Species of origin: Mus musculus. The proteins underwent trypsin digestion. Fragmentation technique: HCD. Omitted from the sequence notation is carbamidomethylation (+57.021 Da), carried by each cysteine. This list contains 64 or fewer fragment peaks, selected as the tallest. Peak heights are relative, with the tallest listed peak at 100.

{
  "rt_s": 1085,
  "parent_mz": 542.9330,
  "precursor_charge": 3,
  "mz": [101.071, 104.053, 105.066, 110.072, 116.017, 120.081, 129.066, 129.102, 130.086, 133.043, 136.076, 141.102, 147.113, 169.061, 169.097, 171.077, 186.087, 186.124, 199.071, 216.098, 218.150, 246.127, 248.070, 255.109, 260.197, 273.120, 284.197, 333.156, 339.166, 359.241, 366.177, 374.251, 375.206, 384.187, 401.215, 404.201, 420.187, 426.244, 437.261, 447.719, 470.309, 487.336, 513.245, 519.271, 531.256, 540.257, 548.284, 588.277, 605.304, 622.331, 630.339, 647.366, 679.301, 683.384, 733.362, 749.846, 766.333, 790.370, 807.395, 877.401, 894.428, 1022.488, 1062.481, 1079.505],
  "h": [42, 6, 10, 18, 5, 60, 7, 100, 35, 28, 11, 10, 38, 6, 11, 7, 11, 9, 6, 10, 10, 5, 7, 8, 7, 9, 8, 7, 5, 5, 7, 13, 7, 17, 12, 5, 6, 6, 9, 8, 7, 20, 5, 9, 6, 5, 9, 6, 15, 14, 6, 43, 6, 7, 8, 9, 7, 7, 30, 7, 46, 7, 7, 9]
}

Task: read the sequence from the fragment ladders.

Precursor neutral mass is 1625.777 Da (m/z 542.9330, charge state 3+).

y ions read from the C-terminal end; the starting point is water plus a proton (19.018):
y1 147.113: +128.095 = K
y2 218.150: +71.037 = A
y3 374.251: +156.101 = R
y4 487.336: +113.085 = L/I
y5 647.366: +160.030 = C(+57.02)
y6 807.395: +160.029 = C(+57.02)
y7 894.428: +87.033 = S
y8 1022.488: +128.060 = Q
y9 1079.505: +57.017 = G
Gap from the last y ion to MH+: 547.28 = a gap, not read here

Start at 1.007 (a proton) and follow the b series from the N-terminus:
b2 186.124: +185.117 = possibly G + K (order not shown)
b4 401.215: +215.091 = possibly N + T, or Q + S (order not shown)
b5 548.284: +147.069 = F
b6 605.304: +57.020 = G
b7 733.362: +128.058 = Q

Reading, N- to C-terminus: <185.117><215.091>FGQSCCLRAK (unresolved stretches are given as masses). Each L may be isoleucine.

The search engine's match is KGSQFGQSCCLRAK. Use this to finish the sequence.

- KG: calculated 185.116, observed 185.117
- SQ: calculated 215.091, observed 215.091
Total: 1625.777 Da calculated, 1625.777 Da from the precursor.

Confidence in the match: 0.99
Fragment ions: 101.071: imm. Q, 120.081: imm. F, 129.102: y1-H2O, 130.086: y1-NH3, 133.043: imm. C(cam), 147.113: y1, 169.097: b2-NH3, 186.087: int(GQ), 186.124: b2, 216.098: int(SQ), 218.150: y2, 248.070: int(SC), 255.109: int(GSQ-H2O), 273.120: int(GSQ), 333.156: int(QFG), 374.251: y3, 384.187: b4-NH3, 401.215: b4, 404.201: y6++, 420.187: int(GSQF), 447.719: y7++, 470.309: y4-NH3, 487.336: y4, 531.256: b5-NH3, 540.257: y9++, 548.284: b5, 588.277: b6-NH3, 605.304: b6, 630.339: y5-NH3, 647.366: y5, 733.362: b7, 749.846: y13++, 790.370: y6-NH3, 807.395: y6, 877.401: y7-NH3, 894.428: y7, 1022.488: y8, 1062.481: y9-NH3, 1079.505: y9